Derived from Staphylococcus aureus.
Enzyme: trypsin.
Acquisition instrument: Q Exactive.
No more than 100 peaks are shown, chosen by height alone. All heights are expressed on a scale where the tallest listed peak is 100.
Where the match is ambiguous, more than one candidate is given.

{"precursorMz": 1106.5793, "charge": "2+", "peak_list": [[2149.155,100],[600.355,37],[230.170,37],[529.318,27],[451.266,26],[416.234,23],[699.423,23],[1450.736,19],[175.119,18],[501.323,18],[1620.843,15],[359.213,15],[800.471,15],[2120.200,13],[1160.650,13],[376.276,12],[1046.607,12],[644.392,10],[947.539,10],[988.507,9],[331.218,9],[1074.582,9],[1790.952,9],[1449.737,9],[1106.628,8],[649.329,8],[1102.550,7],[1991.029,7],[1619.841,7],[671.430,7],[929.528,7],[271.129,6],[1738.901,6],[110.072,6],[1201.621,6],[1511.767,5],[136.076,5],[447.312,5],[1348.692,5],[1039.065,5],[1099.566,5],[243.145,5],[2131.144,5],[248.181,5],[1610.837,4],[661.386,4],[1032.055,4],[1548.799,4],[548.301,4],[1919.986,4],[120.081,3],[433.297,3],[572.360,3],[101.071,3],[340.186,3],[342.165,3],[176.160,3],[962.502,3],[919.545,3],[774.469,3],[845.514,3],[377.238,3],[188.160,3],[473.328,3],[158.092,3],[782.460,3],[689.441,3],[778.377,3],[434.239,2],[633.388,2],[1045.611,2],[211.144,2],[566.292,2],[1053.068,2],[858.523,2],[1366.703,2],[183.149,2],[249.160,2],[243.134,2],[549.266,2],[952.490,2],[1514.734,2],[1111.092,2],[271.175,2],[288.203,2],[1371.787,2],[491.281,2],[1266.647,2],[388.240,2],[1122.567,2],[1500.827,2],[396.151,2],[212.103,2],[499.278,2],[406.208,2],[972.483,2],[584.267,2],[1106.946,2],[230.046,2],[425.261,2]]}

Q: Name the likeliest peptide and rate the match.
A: [TMT6plex]-EGIAVTFVNPIEM[Oxidation]DYIR
P(correct): 0.99

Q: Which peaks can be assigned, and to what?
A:
  120.08 Imm-F
  136.08 Imm-Y
  158.09 y_1-17
  175.12 y_1
  230.17 tag ion
  271.18 y_2-17
  288.20 y_2
  331.22 a_1
  340.19 int. PIE
  359.21 b_1
  388.24 a_2
  416.23 b_2
  434.24 y_3-17
  451.27 y_3
  501.32 a_3
  529.32 b_3
  549.27 y_4-17
  566.29 y_4
  572.36 a_4
  600.36 b_4
  649.33 y_5-64
  671.43 a_5
  699.42 b_5
  778.38 y_6-64
  782.46 b_6-18
  800.47 b_6
  919.55 a_7
  929.53 b_7-18
  947.54 b_7
  988.51 y_8-64
  1046.61 b_8
  1074.58 parent-64^2+
  1102.55 y_9-64
  1160.65 b_9
  1201.62 y_10-64
  1348.69 y_11-64
  1449.74 y_12-64
  1548.80 y_13-64
  1619.84 y_14-64

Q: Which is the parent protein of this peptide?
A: DEAD-box ATP-dependent RNA helicase CshA (cshA, Q99SH6), residues 337 to 353.